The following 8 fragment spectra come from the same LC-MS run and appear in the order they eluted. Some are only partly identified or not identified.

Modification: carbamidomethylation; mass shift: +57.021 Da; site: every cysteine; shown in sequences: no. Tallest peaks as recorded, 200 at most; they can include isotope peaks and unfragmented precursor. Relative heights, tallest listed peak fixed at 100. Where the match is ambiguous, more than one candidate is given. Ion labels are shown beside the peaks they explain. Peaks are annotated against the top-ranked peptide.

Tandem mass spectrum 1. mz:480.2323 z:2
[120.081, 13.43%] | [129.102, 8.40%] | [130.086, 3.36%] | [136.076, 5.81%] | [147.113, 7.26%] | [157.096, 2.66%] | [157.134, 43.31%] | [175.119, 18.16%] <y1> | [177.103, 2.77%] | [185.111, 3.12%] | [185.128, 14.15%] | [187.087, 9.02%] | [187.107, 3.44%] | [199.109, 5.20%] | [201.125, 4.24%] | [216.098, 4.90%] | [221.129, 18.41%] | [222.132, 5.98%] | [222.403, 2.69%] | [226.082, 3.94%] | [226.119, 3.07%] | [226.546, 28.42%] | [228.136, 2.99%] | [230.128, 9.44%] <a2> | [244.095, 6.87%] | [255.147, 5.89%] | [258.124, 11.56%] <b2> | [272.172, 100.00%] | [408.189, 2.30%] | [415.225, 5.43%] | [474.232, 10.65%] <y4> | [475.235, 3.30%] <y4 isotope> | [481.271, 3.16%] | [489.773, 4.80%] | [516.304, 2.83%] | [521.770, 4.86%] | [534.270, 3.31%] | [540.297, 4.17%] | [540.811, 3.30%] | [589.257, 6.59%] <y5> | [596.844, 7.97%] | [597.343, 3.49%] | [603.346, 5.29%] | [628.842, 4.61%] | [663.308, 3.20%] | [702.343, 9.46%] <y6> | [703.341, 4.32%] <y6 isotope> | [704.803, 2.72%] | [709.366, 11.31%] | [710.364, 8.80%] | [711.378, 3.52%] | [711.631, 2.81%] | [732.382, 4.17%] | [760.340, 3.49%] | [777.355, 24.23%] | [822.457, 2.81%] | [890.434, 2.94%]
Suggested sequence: AWIDSPDR - 85%; alternatively AWIDSDPR - 5%
The peaks leave doubt about the order of one residue pair.
Modified residues: none
Order not fixed by the main ion series: A1-W2, S5-D7

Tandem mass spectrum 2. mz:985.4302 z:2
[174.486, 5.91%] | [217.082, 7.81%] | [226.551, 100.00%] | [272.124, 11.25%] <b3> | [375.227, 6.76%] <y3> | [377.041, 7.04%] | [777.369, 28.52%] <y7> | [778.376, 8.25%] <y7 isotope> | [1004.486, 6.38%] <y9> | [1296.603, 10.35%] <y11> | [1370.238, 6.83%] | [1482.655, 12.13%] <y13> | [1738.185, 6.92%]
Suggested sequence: DGVSEGEYEQVSEGEIDK - 90%
Modified residues: none
Order not fixed by the main ion series: D1-V3, S4-E5, G6-E7, Y8-E9, Q10-V11, S12-E15, I16-K18

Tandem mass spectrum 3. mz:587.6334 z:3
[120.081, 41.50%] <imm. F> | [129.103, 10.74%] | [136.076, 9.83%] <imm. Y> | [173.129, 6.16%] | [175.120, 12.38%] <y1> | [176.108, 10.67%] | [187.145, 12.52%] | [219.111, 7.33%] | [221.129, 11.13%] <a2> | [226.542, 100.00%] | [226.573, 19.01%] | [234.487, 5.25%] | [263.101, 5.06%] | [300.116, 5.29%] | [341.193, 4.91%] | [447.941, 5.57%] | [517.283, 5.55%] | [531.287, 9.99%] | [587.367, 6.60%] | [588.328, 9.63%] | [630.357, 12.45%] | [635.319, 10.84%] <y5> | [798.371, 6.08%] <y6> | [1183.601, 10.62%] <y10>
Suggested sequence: FTESISLGKYPEAYR - 90%
Modified residues: none
Order not fixed by the main ion series: F1-I5, S6-K9, P11-Y14

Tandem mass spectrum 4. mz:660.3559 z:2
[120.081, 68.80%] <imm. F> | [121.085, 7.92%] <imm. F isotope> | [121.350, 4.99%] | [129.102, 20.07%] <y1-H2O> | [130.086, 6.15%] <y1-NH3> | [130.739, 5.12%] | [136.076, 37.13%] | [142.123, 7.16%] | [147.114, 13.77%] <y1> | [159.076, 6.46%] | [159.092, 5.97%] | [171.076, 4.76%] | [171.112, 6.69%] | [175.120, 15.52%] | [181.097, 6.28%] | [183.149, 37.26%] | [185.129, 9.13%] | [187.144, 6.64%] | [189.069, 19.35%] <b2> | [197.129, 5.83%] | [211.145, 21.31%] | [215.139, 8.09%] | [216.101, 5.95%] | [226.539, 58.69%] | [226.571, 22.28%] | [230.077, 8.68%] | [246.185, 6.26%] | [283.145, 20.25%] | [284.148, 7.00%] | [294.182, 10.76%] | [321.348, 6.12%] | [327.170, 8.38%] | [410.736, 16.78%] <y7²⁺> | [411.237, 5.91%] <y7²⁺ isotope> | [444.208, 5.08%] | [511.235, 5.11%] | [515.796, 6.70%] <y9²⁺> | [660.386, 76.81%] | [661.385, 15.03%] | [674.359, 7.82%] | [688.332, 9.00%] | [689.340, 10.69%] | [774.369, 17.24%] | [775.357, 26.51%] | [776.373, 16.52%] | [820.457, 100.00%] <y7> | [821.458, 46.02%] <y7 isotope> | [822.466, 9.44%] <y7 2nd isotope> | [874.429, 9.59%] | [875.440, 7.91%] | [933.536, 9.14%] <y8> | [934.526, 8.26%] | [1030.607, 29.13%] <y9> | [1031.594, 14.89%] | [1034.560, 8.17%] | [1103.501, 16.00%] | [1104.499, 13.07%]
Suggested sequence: MGTPLPTQSFIK - 90%
Modified residues: none
Order not fixed by the main ion series: M1-G2, P6-I11

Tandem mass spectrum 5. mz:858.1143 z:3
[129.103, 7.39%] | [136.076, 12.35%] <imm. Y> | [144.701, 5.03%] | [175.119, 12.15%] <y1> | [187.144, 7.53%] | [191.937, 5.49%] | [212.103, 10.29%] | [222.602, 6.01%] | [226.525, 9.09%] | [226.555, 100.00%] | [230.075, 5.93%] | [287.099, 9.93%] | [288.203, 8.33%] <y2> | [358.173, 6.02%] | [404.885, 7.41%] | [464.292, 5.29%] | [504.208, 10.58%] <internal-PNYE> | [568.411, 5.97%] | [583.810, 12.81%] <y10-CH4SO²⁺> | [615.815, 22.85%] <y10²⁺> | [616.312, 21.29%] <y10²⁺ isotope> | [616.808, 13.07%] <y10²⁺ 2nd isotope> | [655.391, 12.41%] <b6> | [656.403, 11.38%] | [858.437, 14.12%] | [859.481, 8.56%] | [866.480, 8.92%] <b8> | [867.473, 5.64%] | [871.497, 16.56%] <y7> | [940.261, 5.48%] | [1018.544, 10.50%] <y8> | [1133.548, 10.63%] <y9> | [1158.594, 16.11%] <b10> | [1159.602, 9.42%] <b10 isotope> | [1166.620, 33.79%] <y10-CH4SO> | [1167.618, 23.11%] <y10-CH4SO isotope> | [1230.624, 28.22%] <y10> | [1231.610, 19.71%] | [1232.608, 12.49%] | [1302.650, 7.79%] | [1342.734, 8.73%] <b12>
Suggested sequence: AKGWIVPNYELAPDM[Oxidation]QDVQILR - 90%
Modified residues: oxidation on M15
Order not fixed by the main ion series: A1-V6, P7-N8, Y9-E10, L11-A12, Q16-I20

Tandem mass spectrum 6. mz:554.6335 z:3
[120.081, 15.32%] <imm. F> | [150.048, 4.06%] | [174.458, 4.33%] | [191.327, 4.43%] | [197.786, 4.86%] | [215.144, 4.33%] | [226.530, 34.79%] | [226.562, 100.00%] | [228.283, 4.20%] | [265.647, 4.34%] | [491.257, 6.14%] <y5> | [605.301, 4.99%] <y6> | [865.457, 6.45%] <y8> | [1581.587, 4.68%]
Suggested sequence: LEDLQVVLFNTGASR - 60%

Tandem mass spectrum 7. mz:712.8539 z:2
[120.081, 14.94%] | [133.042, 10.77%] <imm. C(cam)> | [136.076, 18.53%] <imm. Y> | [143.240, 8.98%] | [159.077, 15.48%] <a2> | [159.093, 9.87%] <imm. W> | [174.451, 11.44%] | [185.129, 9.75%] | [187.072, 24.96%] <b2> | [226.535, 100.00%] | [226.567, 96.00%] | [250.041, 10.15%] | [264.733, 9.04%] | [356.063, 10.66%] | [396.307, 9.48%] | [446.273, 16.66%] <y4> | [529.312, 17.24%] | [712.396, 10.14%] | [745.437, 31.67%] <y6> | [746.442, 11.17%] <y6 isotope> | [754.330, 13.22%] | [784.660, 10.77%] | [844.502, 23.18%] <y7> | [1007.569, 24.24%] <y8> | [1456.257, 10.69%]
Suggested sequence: DAACYVLWSLAR - 90%
Modified residues: only the fixed ones
Order not fixed by the main ion series: D1-A2, A3-C4, L7-W8, S9-R12

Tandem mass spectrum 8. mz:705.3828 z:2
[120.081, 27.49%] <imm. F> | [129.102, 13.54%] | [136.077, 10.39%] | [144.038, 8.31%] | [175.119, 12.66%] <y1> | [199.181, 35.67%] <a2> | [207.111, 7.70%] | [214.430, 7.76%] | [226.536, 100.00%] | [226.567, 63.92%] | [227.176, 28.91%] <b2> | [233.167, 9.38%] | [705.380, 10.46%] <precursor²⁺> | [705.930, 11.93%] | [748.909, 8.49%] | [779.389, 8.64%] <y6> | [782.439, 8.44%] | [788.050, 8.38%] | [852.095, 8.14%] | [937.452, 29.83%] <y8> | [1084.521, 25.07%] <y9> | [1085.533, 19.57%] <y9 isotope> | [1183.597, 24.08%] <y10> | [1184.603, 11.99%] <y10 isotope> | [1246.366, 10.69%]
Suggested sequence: IIVFGTDVFGWR - 90%
Modified residues: none
Order not fixed by the main ion series: G5-T6, D7-W11

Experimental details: This sample is of Fomitopsis pinicola origin. Proteolysis was carried out with trypsin. Spectra from Orbitrap Exploris 480.